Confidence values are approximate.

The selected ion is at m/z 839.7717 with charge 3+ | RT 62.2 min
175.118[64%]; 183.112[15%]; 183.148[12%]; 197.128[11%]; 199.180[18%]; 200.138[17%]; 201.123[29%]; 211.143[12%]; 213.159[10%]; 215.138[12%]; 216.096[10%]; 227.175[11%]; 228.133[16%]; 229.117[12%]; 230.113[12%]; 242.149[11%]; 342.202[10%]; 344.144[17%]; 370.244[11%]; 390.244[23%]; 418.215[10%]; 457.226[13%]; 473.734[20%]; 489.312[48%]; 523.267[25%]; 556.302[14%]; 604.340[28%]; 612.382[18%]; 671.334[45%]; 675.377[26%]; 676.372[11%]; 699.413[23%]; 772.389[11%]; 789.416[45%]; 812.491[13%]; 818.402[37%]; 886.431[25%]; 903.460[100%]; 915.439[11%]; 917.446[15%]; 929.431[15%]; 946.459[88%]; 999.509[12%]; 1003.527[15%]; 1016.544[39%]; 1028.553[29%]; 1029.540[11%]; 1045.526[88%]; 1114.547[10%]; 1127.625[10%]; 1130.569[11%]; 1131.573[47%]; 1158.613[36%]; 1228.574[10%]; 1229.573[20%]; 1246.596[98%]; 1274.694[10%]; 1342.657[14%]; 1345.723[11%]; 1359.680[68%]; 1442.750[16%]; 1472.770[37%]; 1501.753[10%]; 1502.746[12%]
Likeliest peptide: KIQADDFQVLLDDINNADVSKR (confidence 0.99)
Error: +2.5 ppm | Backbone bonds with an ion: 17 of 21 | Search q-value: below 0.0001 | Protein: AAA+ ATPase domain-containing protein (PHATRDRAFT_42728, B7FPB9) | Position in protein: 481-502 | Protein's organism: Phaeodactylum tricornutum | Order not shown by the fragments: K1-Q3, A4-D5, S20-K21
Peaks accounted for: 175.118 -> y1, 199.180 -> int LL-CO, 200.138 -> int QV-CO, 201.123 -> int LD-CO, 213.159 -> int VL, 227.175 -> int LL, 228.133 -> int QV, 229.117 -> int LD, 242.149 -> int IQ, 342.202 -> int LLD, 344.144 -> int LDD, 370.244 -> b3, 390.244 -> y3, 457.226 -> int LLDD, 473.734 -> b8++, 489.312 -> y4, 523.267 -> b9++, 556.302 -> b5, 604.340 -> y5, 671.334 -> b6, 675.377 -> y6, 772.389 -> y7-NH3, 789.416 -> y7, 818.402 -> b7, 886.431 -> y8-NH3, 903.460 -> y8, 929.431 -> b8-NH3, 946.459 -> b8, 999.509 -> y9-NH3, 1016.544 -> y9, 1045.526 -> b9, 1114.547 -> y10-NH3, 1131.573 -> y10, 1158.613 -> b10, 1229.573 -> y11-NH3, 1246.596 -> y11, 1342.657 -> y12-NH3, 1359.680 -> y12, 1472.770 -> y13, 1501.753 -> b13, 1502.746 -> b13 M+1

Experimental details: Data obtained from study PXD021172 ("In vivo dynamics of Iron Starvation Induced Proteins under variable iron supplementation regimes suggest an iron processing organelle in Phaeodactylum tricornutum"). The sample material stems from Phaeodactylum tricornutum. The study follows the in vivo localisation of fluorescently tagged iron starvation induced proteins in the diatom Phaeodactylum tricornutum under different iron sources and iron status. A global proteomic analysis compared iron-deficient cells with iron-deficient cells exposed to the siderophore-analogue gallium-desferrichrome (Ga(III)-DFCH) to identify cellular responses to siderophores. Sample conditions: material: cells. Peptides were produced with trypsin as the protease. These spectra were measured on Q Exactive Plus.